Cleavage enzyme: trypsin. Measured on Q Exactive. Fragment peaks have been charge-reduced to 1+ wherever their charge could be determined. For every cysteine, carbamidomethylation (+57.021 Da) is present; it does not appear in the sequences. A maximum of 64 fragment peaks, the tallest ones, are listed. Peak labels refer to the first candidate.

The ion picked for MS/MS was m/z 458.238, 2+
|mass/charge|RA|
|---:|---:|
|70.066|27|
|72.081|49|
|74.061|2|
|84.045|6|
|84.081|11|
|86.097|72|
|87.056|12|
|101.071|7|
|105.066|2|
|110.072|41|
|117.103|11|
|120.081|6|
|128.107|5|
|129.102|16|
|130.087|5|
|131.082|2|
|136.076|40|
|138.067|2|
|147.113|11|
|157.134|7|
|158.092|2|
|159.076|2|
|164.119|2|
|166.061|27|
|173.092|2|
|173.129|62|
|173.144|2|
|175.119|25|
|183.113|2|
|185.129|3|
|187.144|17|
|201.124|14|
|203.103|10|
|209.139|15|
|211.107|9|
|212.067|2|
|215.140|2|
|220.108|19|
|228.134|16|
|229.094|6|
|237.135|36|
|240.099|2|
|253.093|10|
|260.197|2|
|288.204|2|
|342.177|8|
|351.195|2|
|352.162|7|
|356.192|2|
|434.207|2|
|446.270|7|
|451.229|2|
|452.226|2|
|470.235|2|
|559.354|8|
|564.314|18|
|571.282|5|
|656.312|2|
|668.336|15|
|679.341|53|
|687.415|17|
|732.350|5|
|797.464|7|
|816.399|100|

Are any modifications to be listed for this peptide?
The answer is no.

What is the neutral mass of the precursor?
The m/z less the proton mass (1.00728), all multiplied by 2, is 914.461 Da.

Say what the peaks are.
  816.399 y6
  86.097 imm L/I
  679.341 y5
  72.081 imm V
  110.072 imm H
  237.135 b2
  175.119 y1
  564.314 y4
  209.139 a2
  253.093 HD internal
  352.162 b3
  120.081 imm F
  84.045 imm E-H2O
  158.092 y1-NH3
  434.207 y3-NH3
  451.229 y3

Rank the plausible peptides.
VHDIFER 95%